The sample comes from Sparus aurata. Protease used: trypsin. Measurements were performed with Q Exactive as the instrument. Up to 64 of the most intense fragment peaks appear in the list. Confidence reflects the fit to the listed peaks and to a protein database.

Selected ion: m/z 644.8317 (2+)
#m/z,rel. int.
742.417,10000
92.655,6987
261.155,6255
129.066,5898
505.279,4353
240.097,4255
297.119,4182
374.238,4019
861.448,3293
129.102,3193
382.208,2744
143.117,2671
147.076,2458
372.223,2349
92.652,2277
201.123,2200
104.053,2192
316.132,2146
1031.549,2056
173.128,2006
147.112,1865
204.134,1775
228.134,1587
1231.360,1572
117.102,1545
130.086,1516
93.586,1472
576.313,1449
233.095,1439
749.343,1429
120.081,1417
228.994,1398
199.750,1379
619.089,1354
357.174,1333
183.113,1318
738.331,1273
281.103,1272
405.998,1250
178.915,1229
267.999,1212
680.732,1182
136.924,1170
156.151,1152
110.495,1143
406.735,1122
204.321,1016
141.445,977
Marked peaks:
261.155: y3
505.279: y5
240.097: b2-H2O
297.119: b3-H2O
374.238: y4
861.448: y8
129.102: y1-H2O
104.053: imm. M
1031.549: y10
147.112: y1
204.134: y2
228.134: int IGG
130.086: y1-NH3
357.174: int IEN
Ranked matches:
1. EQGIENIMIGGK: 99%
Chemical formula: C54H93N15O19S
Theoretical neutral mass: 1287.6493 Da
Precursor error: -0.3 ppm
Matched intensity: 37%
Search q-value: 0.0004
Observed mass: 1287.649 Da